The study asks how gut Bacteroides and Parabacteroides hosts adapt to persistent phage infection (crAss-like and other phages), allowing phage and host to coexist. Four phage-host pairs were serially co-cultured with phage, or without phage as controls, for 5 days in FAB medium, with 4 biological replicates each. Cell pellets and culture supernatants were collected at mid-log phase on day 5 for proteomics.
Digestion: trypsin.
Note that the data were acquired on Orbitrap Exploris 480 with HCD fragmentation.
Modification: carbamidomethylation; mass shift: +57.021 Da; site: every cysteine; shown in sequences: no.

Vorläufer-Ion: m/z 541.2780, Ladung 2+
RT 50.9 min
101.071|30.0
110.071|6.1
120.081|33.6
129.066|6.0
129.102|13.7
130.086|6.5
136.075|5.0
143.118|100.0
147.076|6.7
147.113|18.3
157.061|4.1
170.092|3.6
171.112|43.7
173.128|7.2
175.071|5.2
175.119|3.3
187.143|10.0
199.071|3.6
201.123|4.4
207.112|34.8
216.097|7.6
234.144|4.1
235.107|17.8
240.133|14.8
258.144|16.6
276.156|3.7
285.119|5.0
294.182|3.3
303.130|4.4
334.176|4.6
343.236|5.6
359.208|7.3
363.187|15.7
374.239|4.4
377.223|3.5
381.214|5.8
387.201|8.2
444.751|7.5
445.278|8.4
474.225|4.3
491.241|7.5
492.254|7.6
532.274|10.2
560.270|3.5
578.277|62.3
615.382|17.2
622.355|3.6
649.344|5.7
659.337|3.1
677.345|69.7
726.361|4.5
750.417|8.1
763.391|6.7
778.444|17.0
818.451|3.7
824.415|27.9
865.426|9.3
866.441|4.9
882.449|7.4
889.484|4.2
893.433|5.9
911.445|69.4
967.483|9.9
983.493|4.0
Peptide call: GLSFVSQSEK, almost certain
Elemental formula: C47H76N12O17
Theoretical neutral mass: 1080.5451 Da
Precursor error: -3.4 ppm
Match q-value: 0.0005
Marked peaks:
* 143.118 = a2+
* 677.345 = y6+
* 911.445 = y8+
* 578.277 = y5+
* 171.112 = b2+
* 207.112 = internal SF-CO
* 120.081 = imm F
* 101.071 = imm Q
* 824.415 = y7+
* 147.113 = y1+
* 235.107 = internal SF
* 258.144 = b3+
* 363.187 = y3+
* 240.133 = b3-H2O+
* 129.102 = y1-H2O+
* 532.274 = p-H2O++
* 387.201 = b4-H2O+
* 491.241 = y4+
* 173.128 = internal LS-CO
* 130.086 = y1-NH3+
* 893.433 = y8-H2O+
* 285.119 = internal SQS-H2O
* 334.176 = internal SFV
* 201.123 = internal LS
* 303.130 = internal SQS
* 276.156 = y2+
* 560.270 = y5-H2O+
* 659.337 = y6-H2O+
Likely co-fragmented peptide: GGTDGAQLSFK/2 at m/z 540.77, with b3+ 216.097, y2+ 294.182, y3+ 381.214, y5+ 622.355, y7+ 750.417